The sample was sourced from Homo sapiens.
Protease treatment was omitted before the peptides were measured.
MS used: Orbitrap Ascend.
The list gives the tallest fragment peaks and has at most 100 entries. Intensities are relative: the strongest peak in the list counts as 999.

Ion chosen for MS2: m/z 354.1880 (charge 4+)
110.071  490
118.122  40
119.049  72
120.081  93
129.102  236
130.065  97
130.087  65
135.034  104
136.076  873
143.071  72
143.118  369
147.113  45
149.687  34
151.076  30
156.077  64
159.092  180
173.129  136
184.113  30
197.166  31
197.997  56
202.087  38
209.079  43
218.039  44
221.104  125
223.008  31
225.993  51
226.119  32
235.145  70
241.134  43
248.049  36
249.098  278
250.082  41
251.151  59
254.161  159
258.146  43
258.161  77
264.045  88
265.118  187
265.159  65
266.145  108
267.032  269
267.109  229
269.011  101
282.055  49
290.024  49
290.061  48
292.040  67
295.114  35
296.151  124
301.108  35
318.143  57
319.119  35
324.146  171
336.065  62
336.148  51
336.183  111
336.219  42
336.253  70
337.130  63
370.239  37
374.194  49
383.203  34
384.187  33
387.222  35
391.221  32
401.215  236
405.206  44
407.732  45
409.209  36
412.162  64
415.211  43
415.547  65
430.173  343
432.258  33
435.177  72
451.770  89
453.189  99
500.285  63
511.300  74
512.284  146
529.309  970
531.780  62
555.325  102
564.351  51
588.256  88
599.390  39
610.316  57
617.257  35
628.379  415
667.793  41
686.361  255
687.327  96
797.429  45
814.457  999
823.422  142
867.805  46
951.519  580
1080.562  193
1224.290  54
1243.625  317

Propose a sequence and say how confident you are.
AVYEHWVPREK - 99%

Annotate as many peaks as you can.
147.11 is y1+ | 432.26 is y3+ | 529.31 is y4+ | 265.16 is y4++ | 628.38 is y5+ | 814.46 is y6+ | 407.73 is y6++ | 951.52 is y7+ | 1080.56 is y8+ | 1243.63 is y9+ | 415.21 is y9+++ | 129.10 is y1-H2O+ | 130.09 is y1-NH3+ | 258.15 is y2-H2O+ | 511.30 is y4-H2O+ | 512.28 is y4-NH3+ | 797.43 is y6-NH3+ | 531.78 is y8-H2O++ | 143.12 is a2+ | 249.10 is int. EH-H2O | 254.16 is int. PR | 267.11 is int. EH | 296.15 is int. HW-CO | 324.15 is int. HW | 383.20 is int. PRE | 412.16 is int. YEH-H2O | 430.17 is int. YEH | 435.18 is int. EHW-H2O | 453.19 is int. EHW | 110.07 is immonium H | 136.08 is immonium Y | 159.09 is immonium W | 415.55 is y9+++ isotope